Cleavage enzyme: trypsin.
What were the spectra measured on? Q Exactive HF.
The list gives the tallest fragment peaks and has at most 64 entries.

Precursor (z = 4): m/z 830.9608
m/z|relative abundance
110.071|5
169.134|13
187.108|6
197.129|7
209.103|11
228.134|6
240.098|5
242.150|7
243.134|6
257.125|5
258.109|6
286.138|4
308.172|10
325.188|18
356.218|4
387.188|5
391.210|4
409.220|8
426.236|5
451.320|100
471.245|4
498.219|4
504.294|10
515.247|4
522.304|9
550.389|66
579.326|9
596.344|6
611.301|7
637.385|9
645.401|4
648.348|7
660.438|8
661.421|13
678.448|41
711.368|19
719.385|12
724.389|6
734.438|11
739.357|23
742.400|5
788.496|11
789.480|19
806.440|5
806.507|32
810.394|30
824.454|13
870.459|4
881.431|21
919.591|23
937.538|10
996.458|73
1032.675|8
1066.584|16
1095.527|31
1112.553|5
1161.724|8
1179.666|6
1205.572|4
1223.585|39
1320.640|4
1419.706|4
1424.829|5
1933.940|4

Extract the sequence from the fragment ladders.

The precursor ion (m/z 830.9608, charge 4+) has a neutral mass of 3319.814 Da.

y series (read from the C-terminus; start 19.018, water plus a proton):
y1 451.320: +432.302 = K(+304.21)
y2 550.389: +99.069 = V
y3 678.448: +128.059 = Q
y4 806.507: +128.059 = Q
y5 919.591: +113.084 = L/I
y6 1032.675: +113.084 = L/I
y7 1161.724: +129.049 = E
From the last y ion to the whole peptide (MH+): 2159.10 = a gap of unknown composition

The b ladder begins at 1.007 (a proton) and is read from the N-terminus:
b2 209.103: +208.096 = tentatively A + H, order unknown
b3 308.172: +99.069 = V
b4 409.220: +101.048 = T
b5 522.304: +113.084 = L/I
b6 579.326: +57.022 = G
b7 739.357: +160.031 = C(+57.02)
b8 810.394: +71.037 = A
b9 881.431: +71.037 = A
b10 996.458: +115.027 = D
b11 1095.527: +99.069 = V
b12 1223.585: +128.058 = Q
b13 1320.640: +97.055 = P
b14 1419.706: +99.066 = V
b 1933.940: +514.234 = a gap of unknown composition

The complement of y 1161.724 lies 226.16 from b 1933.940: maybe L/I + L/I

From these steps alone: <gap 208.096>VTLGC(cam)AADVQPV<gap 514.234><gap 226.16>ELLQQVK(tmtpro). Read L as L or I.

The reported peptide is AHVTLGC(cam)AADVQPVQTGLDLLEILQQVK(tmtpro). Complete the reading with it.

208.096 = AH (calculated 208.096)
514.234 = QTGLD (calculated 514.239)
226.16 = LL (calculated 226.168)
The whole peptide comes to 3319.813 Da, against 3319.814 measured.

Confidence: very strong
Assignments:
451.32  y1
996.46  b10
550.39  y2
678.45  y3
1223.59  b12
806.51  y4
1095.53  b11
810.39  b8
919.59  y5
739.36  b7
881.43  b9
789.48  y4-NH3
325.19  internal VQP
661.42  y3-NH3
169.13  internal PV-CO
788.50  y4-H2O
209.10  b2
308.17  b3
504.29  b5-H2O
522.30  b5
579.33  b6
409.22  b4
1032.68  y6
660.44  y3-H2O
1161.72  y7
242.15  internal LQ
197.13  internal PV
596.34  internal PVQTGL
228.13  internal VQ
243.13  internal LE
258.11  internal AAD
257.13  internal QQ
110.07  H immonium
387.19  internal TGLD
426.24  internal PVQT
1205.57  b12-H2O
1320.64  b13
356.22  internal LLE
1933.94  b19
1419.71  b14
391.21  b4-H2O
286.14  internal ADV
471.25  internal DLLE